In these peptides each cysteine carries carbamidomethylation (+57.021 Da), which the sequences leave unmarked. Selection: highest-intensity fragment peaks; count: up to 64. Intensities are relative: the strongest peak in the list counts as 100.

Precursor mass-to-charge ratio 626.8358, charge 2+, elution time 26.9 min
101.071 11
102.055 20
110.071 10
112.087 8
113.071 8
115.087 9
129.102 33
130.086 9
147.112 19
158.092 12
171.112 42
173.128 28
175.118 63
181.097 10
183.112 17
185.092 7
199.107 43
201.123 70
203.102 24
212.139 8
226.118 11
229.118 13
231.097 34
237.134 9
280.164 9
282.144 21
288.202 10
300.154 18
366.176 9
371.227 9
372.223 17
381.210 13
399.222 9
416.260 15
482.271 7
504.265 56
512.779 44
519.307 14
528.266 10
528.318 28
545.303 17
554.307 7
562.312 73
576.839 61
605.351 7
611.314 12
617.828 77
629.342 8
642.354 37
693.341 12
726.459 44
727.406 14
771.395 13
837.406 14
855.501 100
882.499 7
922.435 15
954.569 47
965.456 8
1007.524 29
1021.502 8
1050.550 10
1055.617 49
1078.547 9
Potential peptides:
  EVPREPEQLR (99%)
Mods: none | Molecular formula: C53H89N17O18 | Calculated monoisotopic mass: 1251.6571 Da | Precursor mass error: -0.1 ppm | Matched intensity: 42% | Bond coverage: 8 of 9 | Protein: Heterogeneous nuclear ribonucleoprotein A1b (HNRNPA1L2, A0A671X7L2) | Taxon: Sparus aurata | Order not fixed by the main ion series: P3-R4
What each peak is: imm. Q at 101.07; a1 at 102.06; imm. R-NH3 at 112.09; y1-NH3 at 158.09; y1 at 175.12; a2 at 201.12; b2 at 229.12; y2 at 288.20; y3 at 416.26; b4 at 482.27; y8-NH3^2+ at 504.27; y8^2+ at 512.78; y4 at 545.30; y9^2+ at 562.31; b5 at 611.31; p-H2O^2+ at 617.83; y5 at 642.35; y6 at 771.40; b7 at 837.41; y8-NH3 at 1007.52; a9 at 1050.55; b9 at 1078.55
Likely also present: TPTVEVVRPQK [z=2] - y1 at 147.11; b2 at 199.11; b3 at 300.15; y3 at 372.22; b4 at 399.22; b5 at 528.27; y6 at 726.46; y7 at 855.50; b8 at 882.50; y8 at 954.57; y9 at 1055.62

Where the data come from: The sample was prepared from Sparus aurata. Sample conditions: material: skin mucus; treatment: hypoxia. The proteins underwent trypsin digestion. Data acquired on Q Exactive.